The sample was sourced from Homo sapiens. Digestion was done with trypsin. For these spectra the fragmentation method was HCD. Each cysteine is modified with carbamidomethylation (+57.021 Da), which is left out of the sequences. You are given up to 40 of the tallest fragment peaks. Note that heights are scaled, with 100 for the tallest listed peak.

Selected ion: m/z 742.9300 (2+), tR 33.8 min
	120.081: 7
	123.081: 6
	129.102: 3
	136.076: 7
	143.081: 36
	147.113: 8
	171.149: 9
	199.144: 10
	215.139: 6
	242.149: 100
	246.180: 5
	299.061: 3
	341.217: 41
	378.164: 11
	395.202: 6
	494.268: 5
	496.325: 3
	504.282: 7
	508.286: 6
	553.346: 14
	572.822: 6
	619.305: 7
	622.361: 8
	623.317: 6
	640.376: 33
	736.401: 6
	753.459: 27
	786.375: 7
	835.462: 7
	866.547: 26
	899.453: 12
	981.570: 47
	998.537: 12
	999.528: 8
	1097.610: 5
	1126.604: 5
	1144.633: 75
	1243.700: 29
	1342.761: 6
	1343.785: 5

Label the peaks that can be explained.
129.102 y1-18
136.076 imm Y
143.081 b1
147.113 y1
171.149 int(VV-28)
199.144 int(VV)
242.149 b2
246.180 y2
341.217 b3
378.164 int(VYD)
395.202 int(LSGH)
496.325 y4
504.282 b4
553.346 y5
572.822 y10^2+
619.305 b5
622.361 y11^2+
640.376 y6
753.459 y7
866.547 y8
981.570 y9
1126.604 b10
1144.633 y10
1243.700 y11
1342.761 y12

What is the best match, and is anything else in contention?
[Carbamyl]-VVVYDLLSGHIVK, probability 0.99

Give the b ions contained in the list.
b1, b2, b3, b4, b5 and b10.

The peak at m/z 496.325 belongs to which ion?
It is y4 at m/z 496.325: the last 4 residues (HIVK), charge 1+.

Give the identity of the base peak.
The peak at m/z 242.149 is assigned to b2, which represents the first 2 residues (VV), charge 1+.

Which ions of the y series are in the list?
y1, y2, y4, y5, y6, y7, y8, y9, y10, y11 and y12.